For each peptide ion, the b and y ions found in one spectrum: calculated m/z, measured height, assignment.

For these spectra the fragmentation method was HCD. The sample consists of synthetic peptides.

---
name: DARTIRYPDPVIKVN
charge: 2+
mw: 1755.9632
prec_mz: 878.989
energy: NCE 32
mz: [133.061, 187.071, 232.129, 343.172, 360.224, 473.308, 487.264, 544.778, 642.838, 669.429, 699.380, 713.405, 763.428, 812.962, 821.475, 973.521, 1088.548]
h: [700, 200, 300, 500, 1899, 700, 2000, 10000, 800, 5698, 700, 400, 4299, 5098, 5000, 1000, 5200]
ion: ["y1", "b2", "y2", "b3", "y3", "y4", "b8^2", "b9^2", "b11^2", "y6", "b12^2", "b6", "b13^2", "b14^2", "y14^2", "b8", "b9"]

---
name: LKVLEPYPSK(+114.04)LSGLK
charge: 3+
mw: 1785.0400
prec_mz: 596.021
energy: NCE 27
mz: [147.113, 242.186, 317.218, 340.721, 380.240, 404.250, 422.252, 454.339, 472.282, 517.334, 553.814, 583.381, 602.340, 666.862, 680.434, 723.404, 759.472, 763.932, 772.938, 820.475, 836.985, 843.497, 846.504, 943.557, 1027.582, 1106.620, 1203.673, 1332.716]
h: [500, 1500, 400, 2000, 200, 700, 200, 400, 10000, 800, 200, 1700, 6099, 900, 1899, 600, 600, 600, 2800, 200, 700, 3501, 1600, 8198, 100, 300, 1100, 200]
ion: ["y1", "b2", "y3", "b6^2", "y6^2", "y4", "b7^2", "b4", "y8^2", "y5", "y9^2", "b5", "y10^2", "y11^2", "b6", "y12^2", "y6", "b13^2", "y13^2", "b14^2", "y14^2", "b7", "y7", "y8", "b9", "y9", "y10", "y11"]

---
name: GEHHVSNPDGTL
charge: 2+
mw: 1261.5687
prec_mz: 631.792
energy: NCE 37
mz: [132.102, 233.150, 324.130, 381.170, 429.696, 461.189, 487.210, 502.251, 515.720, 560.258, 647.290, 761.333, 973.412, 1030.434]
h: [4399, 3201, 4900, 1400, 1400, 8701, 1600, 2700, 1300, 7700, 2800, 10000, 2000, 1400]
ion: ["y1", "y2", "b3", "b7^2", "b8^2", "b4", "b9^2", "y5", "b10^2", "b5", "b6", "b7", "b9", "b10"]

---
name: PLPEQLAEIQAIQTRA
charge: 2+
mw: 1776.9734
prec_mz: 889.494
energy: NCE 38
mz: [211.144, 437.239, 565.298, 659.383, 671.378, 678.382, 784.426, 787.442, 900.526, 1029.569, 1100.606, 1213.690, 1341.749, 1470.791, 1567.844]
h: [2500, 300, 400, 2200, 300, 400, 200, 4500, 4900, 5898, 10000, 5200, 2400, 1600, 3201]
ion: ["b2", "b4", "b5", "y6", "y12^2", "b6", "y14^2", "y7", "y8", "y9", "y10", "y11", "y12", "y13", "y14"]

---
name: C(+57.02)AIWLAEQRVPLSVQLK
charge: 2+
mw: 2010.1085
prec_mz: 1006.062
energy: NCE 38
mz: [147.113, 232.075, 260.197, 345.159, 388.255, 487.324, 531.238, 564.785, 574.356, 644.323, 715.360, 784.493, 1039.662, 1128.562, 1167.721, 1227.630, 1296.763, 1367.801, 1437.767, 1480.885, 1524.799, 1623.868, 1666.964]
h: [1899, 10000, 2000, 9902, 700, 400, 2200, 500, 700, 1000, 600, 1200, 800, 1899, 1100, 800, 1000, 2400, 100, 1600, 400, 100, 900]
ion: ["y1", "b2", "y2", "b3", "y3", "y4", "b4", "b9^2", "y5", "b5", "b6", "y7", "y9", "b9", "y10", "b10", "y11", "y12", "b12", "y13", "b13", "b14", "y14"]

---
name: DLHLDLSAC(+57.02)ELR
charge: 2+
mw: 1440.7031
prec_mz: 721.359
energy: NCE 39
mz: [175.119, 229.118, 288.203, 366.177, 417.246, 479.261, 577.276, 594.288, 607.303, 648.313, 735.345, 848.429, 963.456, 1076.541, 1213.599]
h: [3201, 700, 3401, 10000, 400, 900, 600, 1300, 700, 1000, 3301, 7202, 9399, 8101, 700]
ion: ["y1", "b2", "y2", "b3", "y3", "b4", "y4", "b5", "y10^2", "y5", "y6", "y7", "y8", "y9", "y10"]

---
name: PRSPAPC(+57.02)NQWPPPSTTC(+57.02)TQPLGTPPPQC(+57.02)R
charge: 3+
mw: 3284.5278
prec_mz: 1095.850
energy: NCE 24
mz: [377.687, 504.738, 509.283, 560.261, 561.790, 597.777, 646.304, 657.314, 754.366, 756.358, 855.414, 912.436, 997.975, 1008.468, 1018.459, 1025.520, 1046.501, 1082.489, 1122.572, 1139.541, 1187.557, 1194.547, 1216.068, 1250.631, 1266.592]
h: [1379, 345, 1035, 345, 1379, 1035, 1724, 1035, 7930, 690, 1035, 2069, 690, 690, 690, 345, 10000, 4138, 6206, 690, 1035, 7588, 690, 345, 3103]
ion: ["y6^2", "b9^2", "b5", "y4", "y10^2", "b10^2", "b11^2", "y5", "y6", "y13^2", "y7", "y8", "y18^2", "b9", "b18^2", "y9", "y19^2", "b19^2", "y10", "y20^2", "b21^2", "b10", "b22^2", "y11", "b23^2"]

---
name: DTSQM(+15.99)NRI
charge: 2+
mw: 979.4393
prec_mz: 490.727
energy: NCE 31
mz: [132.102, 217.082, 275.144, 288.203, 339.174, 382.690, 402.246, 425.180, 433.213, 549.281, 579.208, 677.340, 764.372, 849.352]
h: [400, 4099, 100, 1100, 900, 1600, 4199, 300, 400, 8501, 200, 5000, 10000, 100]
ion: ["y1", "b2", "y4^2", "y2", "y5^2", "y6^2", "y3", "b7^2", "y7^2", "y4", "b5", "y5", "y6", "b7"]

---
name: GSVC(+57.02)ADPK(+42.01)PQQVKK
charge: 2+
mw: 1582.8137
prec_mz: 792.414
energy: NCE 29
mz: [147.113, 244.129, 275.208, 374.276, 404.160, 497.806, 590.224, 670.853, 720.387, 727.446, 857.382, 994.604, 1109.631, 1180.668, 1340.699]
h: [300, 300, 500, 400, 900, 2100, 1000, 2100, 900, 4199, 1300, 10000, 2300, 2000, 1400]
ion: ["y1", "b3", "y2", "y3", "b4", "y8^2", "b6", "y11^2", "y12^2", "y6", "b8", "y8", "y9", "y10", "y11"]

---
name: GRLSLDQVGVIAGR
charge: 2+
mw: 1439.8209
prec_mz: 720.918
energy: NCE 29
mz: [175.119, 214.130, 232.140, 303.178, 327.214, 336.214, 416.262, 463.756, 513.291, 515.330, 527.330, 572.352, 642.357, 671.420, 770.416, 799.478, 869.484, 914.505, 926.505, 1025.574, 1027.589, 1114.621, 1138.658, 1209.695, 1227.706]
h: [2000, 1100, 400, 900, 400, 500, 800, 200, 500, 200, 300, 1500, 10000, 800, 500, 8999, 400, 1500, 800, 1400, 600, 1300, 800, 400, 1500]
ion: ["y1", "b2", "y2", "y3", "b3", "y7^2", "y4", "b9^2", "b10^2", "y5", "b5", "y6", "b6", "y7", "b7", "y8", "b8", "y9", "b9", "b10", "y10", "y11", "b11", "b12", "y12"]

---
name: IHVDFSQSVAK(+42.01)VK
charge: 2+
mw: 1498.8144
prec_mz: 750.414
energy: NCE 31
mz: [147.113, 246.181, 251.150, 350.219, 416.287, 465.246, 487.324, 612.314, 673.424, 693.872, 801.483, 888.515, 1035.583, 1084.542, 1150.610, 1249.679]
h: [1600, 1000, 10000, 3301, 1801, 1500, 1700, 600, 500, 6602, 400, 2200, 1899, 1000, 6001, 7598]
ion: ["y1", "y2", "b2", "b3", "y3", "b4", "y4", "b5", "y6", "y12^2", "y7", "y8", "y9", "b10", "y10", "y11"]

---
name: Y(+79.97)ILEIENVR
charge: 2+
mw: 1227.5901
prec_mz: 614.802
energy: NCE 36
mz: [175.119, 274.187, 357.121, 388.230, 470.205, 517.273, 599.248, 630.357, 759.400, 872.484, 985.568]
h: [1700, 500, 3601, 1899, 700, 3799, 300, 7300, 7798, 10000, 300]
ion: ["y1", "y2", "b2", "y3", "b3", "y4", "b4", "y5", "y6", "y7", "y8"]

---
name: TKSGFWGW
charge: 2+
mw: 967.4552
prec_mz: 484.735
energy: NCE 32
mz: [159.095, 205.097, 230.150, 262.119, 448.198, 521.272, 707.351, 764.373, 867.415]
h: [10000, 8901, 2300, 6602, 1100, 700, 1100, 2000, 600]
ion: ["imm(W)", "y1", "b2", "y2", "y3", "b5", "b6", "b7", "y7"]